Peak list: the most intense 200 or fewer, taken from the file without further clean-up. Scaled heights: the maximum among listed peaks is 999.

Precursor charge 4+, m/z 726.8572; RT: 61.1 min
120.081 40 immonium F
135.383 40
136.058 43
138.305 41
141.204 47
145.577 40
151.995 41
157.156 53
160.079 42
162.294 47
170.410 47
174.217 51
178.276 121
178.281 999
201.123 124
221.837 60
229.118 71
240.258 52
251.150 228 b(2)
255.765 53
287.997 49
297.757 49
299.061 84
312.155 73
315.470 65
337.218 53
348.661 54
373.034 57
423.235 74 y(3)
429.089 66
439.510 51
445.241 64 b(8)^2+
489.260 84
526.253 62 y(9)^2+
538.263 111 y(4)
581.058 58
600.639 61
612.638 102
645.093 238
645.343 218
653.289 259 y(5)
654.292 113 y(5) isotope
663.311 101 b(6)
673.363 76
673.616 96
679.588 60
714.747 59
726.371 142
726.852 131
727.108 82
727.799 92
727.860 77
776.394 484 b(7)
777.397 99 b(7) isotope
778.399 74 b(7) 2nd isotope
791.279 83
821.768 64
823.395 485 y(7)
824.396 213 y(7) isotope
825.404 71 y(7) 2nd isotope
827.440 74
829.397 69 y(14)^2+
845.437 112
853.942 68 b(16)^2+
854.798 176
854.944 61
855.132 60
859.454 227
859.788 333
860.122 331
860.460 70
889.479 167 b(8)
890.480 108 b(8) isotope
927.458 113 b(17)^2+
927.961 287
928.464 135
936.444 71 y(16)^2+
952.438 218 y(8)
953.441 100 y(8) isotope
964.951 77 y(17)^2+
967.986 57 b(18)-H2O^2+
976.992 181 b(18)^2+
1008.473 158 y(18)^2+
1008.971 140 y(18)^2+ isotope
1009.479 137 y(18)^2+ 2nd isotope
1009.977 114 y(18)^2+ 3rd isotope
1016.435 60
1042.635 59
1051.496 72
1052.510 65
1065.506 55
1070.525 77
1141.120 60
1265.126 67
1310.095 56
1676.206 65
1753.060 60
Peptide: LHPEADLISGDVKPFSM[+15.9949]VEGLDDTFR, 99%
Elemental formula: C128H198N32O43S
Explained intensity: 38%
Bond coverage: 14 of 25
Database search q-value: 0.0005
Species: Bacillus subtilis
Measured neutral mass: 2903.400 Da

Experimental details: The sample comes from Bacillus subtilis subsp. subtilis str. 168. enzyme=trypsin. The experiment used Orbitrap Fusion Lumos as its mass spectrometer.